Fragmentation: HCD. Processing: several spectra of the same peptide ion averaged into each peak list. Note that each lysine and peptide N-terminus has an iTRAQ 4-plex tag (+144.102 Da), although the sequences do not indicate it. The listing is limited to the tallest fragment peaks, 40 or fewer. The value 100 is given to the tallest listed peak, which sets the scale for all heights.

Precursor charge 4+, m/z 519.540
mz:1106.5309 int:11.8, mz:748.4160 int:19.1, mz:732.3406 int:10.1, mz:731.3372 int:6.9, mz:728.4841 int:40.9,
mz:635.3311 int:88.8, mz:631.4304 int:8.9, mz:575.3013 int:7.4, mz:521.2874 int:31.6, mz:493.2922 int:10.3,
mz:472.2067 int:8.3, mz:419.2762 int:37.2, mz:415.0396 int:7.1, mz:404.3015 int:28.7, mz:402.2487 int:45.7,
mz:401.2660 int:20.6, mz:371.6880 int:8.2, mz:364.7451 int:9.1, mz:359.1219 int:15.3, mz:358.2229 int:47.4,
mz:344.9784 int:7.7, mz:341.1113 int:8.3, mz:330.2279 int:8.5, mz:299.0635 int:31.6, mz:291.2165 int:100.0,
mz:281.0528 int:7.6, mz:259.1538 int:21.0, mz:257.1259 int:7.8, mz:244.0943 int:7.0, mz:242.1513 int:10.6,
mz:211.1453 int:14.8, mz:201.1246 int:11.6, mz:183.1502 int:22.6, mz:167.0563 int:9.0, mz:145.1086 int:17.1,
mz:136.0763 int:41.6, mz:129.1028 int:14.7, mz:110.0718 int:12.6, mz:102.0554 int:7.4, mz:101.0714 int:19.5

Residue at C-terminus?
That is lysine (K).

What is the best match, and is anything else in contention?
- NVYNIQDDIQPLVQK (very high, 99%)

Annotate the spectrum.
imm. Q 101.0714
imm. Y 136.0763
whole tag 145.1086
int PL-CO 183.1502
int PL 211.1453
int IQ 242.1513
int QD 244.0943
b1+ 259.1538
y1+ 291.2165
a2+ 330.2279
b2+ 358.2229
int QDD 359.1219
y5++ 364.7451
y2-H2O+ 401.2660
y2-NH3+ 402.2487
y2+ 419.2762
int IQDD 472.2067
a3+ 493.2922
b3+ 521.2874
y4+ 631.4304
b4+ 635.3311
y5+ 728.4841
b5+ 748.4160
b8+ 1106.5309

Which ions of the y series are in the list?
y1, y2, y4 and y5.